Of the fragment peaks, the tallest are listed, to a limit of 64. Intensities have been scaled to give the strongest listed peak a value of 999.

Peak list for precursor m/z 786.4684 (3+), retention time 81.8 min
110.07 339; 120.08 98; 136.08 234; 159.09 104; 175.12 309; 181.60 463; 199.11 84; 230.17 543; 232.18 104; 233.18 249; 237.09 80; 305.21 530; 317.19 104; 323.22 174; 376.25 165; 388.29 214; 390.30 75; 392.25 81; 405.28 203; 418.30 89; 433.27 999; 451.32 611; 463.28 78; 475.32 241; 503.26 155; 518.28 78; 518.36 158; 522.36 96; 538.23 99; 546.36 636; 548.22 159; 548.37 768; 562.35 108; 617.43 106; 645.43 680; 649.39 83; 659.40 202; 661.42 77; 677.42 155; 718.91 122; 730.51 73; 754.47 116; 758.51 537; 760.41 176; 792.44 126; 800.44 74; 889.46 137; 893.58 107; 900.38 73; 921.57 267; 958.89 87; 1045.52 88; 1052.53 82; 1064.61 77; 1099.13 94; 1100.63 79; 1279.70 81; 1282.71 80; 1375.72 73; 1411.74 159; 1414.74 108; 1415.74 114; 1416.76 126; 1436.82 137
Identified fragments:
- 451.32: y1
- 548.37: y2
- 677.42: y3
- 792.44: y4
- 1436.82: y7
- 718.91: y7++
- 800.44: y8++
- 433.27: b1
- 546.36: b2
- 645.43: b3
- 758.51: b4
- 921.57: b5
- 659.40: y3-H2O
- 405.28: a1
- 518.36: a2
- 617.43: a3
- 730.51: a4
- 893.58: a5
- 760.41: internal-PDK(tmtpro)D
- 889.46: internal-PDK(tmtpro)DE
- 136.08: immonium Y
- 305.21: whole tag
Peptide call: (tmtpro)-QIVLYPDK(tmtpro)DEPK(tmtpro) (99%)
Theoretical neutral mass: 2356.3824 Da
Precursor error: +0.4 ppm
Intensity explained: 54%
Backbone bonds with an ion: 9 of 11
Order not fixed by the main ion series: P6-K8

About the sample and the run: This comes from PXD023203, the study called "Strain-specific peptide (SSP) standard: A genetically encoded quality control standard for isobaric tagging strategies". Taxonomy: Mus musculus. Experimental condition: material: liver; mixed channels: liver from 8 mouse strains (129S1/SvImJ, A/J, C57BL/6J, CAST/EiJ, NOD/ShiLtJ, NZO/HlLtJ, PWK/PhJ, WSB/EiJ). Peptides were produced with trypsin as the protease. Tandem mass spectra were obtained on Orbitrap Eclipse by means of HCD fragmentation.